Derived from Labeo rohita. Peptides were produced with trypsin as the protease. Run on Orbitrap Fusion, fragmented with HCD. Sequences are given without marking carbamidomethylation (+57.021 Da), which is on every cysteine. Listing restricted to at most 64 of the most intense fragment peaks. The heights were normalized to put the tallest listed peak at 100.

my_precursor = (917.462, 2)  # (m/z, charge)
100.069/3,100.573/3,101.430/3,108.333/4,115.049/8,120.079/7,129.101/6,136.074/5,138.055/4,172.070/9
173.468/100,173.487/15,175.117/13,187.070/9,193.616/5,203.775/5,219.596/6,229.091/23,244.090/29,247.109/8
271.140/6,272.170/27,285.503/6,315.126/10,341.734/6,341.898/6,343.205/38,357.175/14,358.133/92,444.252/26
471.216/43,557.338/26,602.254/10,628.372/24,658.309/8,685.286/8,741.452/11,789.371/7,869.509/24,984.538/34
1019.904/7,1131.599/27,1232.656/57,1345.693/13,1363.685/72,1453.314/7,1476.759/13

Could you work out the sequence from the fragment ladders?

With a charge of 2+, the precursor at m/z 917.462 amounts to 1832.909 Da as a neutral molecule.

Beginning at water plus a proton (19.018), read the y ions from the C-terminus:
y1 175.117: +156.099 = R
y2 272.170: +97.053 = P
y3 343.205: +71.035 = A
y4 444.252: +101.047 = T
y5 557.338: +113.086 = L/I
y6 628.372: +71.034 = A
y7 741.452: +113.080 = L/I
y8 869.509: +128.057 = Q
y9 984.538: +115.029 = D
y10 1131.599: +147.061 = F
y11 1232.656: +101.057 = T
y12 1363.685: +131.029 = M
y13 1476.759: +113.074 = L/I
MH+ - last y ion: 357.16 = a gap, left open

b-ion series, N-terminus onward, starting at 1.007 (a proton):
b 115.049: +114.042 = possibly N, or G + G
b 172.070: +57.021 = G
b 229.091: +57.021 = G
b 358.133: +129.042 = E
b 471.216: +113.083 = L/I
b 602.254: +131.038 = M

What the steps support is [114.042 Da]GGELMTFDQLALTAPR; they leave the rest open. L = Leu or Ile.

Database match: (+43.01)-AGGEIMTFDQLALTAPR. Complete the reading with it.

Gap 114.042 -> (+43.01)-A (114.043)
Calculated mass 1832.909 Da; observed 1832.909 Da.

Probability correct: 90%
Ions assigned:
175.12: y1
272.17: y2
343.21: y3
444.25: y4
557.34: y5
628.37: y6
741.45: y7
869.51: y8
984.54: y9
1131.60: y10
1232.66: y11
1363.69: y12
1476.76: y13
115.05: b1
172.07: b2
229.09: b3
358.13: b4
471.22: b5
602.25: b6
1345.69: y12-18
685.29: b7-18
187.07: internal GE
244.09: internal DQ
357.18: internal DQL
120.08: imm F